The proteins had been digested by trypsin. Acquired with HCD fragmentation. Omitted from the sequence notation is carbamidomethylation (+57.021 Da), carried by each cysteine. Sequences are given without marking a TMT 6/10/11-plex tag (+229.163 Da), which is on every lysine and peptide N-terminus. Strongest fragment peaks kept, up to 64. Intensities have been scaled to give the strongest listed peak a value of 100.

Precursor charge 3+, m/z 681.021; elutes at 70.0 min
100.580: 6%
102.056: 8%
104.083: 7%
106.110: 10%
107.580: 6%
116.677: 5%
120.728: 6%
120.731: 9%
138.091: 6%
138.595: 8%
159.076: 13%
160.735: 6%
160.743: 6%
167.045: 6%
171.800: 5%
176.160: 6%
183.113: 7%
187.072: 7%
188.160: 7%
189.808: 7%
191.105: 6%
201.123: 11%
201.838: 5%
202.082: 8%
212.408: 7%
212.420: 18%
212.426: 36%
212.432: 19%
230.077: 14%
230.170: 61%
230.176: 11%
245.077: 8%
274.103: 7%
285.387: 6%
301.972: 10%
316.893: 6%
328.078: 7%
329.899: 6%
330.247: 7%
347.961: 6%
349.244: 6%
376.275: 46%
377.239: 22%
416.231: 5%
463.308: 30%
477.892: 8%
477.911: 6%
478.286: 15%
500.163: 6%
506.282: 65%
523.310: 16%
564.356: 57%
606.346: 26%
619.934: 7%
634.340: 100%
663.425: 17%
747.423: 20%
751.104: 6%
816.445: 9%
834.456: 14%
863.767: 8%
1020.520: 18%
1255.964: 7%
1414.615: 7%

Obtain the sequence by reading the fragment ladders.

Charge 3+ and m/z 681.021 put the neutral mass of the precursor at 2040.041 Da.

Reading from the C-terminal end, the y series starts at water plus a proton (19.018):
y1 376.275: +357.257 = K(+229.16)
y2 463.308: +87.033 = S
y3 564.356: +101.048 = T
y4 663.425: +99.069 = V
MH+ exceeds the last y ion by 1377.62, corresponding to an unread stretch

The b ladder begins at 1.007 (a proton) and is read from the N-terminus:
b1 377.239: +376.232 = F with the terminal +229.16
b2 506.282: +129.043 = E
b3 634.340: +128.058 = Q
b4 747.423: +113.083 = L/I
b5 834.456: +87.033 = S
b? 1020.520: +186.064 = a gap that fits W, or A + D, or E + G (order open)

Given the precursor mass, the b ion at 1020.520 and the y ion at 663.425 break bonds that are 358.11 apart: an unread stretch

From these steps alone: FEQLS<186.064><358.11>VTSK. Leu and Ile weigh the same, so both are written L.

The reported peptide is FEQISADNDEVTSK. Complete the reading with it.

186.064: AD, 186.064 by calculation
358.11: NDE, 358.112 by calculation
The peptide's calculated mass is 2040.042 Da.

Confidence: 0.99
Fragment annotation:
mz,ion
102.056,immonium E
159.076,int. SA
183.113,int. IS-H2O
187.072,int. AD
201.123,int. IS
202.082,int. DN-CO
230.077,int. DN
230.170,cleaved tag
245.077,int. DE
274.103,int. SAD
349.244,a1+
376.275,y1+
377.239,b1+
463.308,y2+
478.286,a2+
506.282,b2+
564.356,y3+
606.346,a3+
634.340,b3+
663.425,y4+
747.423,b4+
816.445,b5-H2O+
834.456,b5+
1020.520,b7+